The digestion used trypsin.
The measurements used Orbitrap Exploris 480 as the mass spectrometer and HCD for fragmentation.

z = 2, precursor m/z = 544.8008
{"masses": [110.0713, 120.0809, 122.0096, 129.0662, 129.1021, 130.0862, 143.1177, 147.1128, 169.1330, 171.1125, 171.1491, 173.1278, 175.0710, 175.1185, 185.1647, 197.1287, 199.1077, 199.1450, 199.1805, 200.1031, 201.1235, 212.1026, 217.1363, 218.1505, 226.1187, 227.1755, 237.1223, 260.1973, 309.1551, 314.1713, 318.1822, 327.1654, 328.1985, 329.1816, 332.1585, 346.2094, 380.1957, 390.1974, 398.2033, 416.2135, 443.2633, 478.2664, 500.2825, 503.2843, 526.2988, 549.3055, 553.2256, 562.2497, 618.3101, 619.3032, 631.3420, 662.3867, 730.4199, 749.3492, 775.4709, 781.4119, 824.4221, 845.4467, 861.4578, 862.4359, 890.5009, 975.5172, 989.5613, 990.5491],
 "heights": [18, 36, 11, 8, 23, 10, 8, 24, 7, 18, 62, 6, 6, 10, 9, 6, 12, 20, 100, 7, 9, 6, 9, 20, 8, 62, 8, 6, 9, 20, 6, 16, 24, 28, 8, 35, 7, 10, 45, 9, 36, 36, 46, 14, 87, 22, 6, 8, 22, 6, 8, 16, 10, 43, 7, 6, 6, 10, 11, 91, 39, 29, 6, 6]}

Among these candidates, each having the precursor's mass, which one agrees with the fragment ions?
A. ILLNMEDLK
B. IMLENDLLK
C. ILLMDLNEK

C, i.e. ILLMDLNEK. Ion types: b and y; matched: 6 for A, 3 for B and 8 for C.

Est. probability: 0.90
Assignments: {"199.1805": "a2", "862.4359": "y7", "227.1755": "b2", "749.3492": "y6", "975.5172": "y8", "147.1128": "y1", "129.1021": "y1-H2O", "618.3101": "y5", "503.2843": "y4", "390.1974": "y3", "130.0862": "y1-NH3"}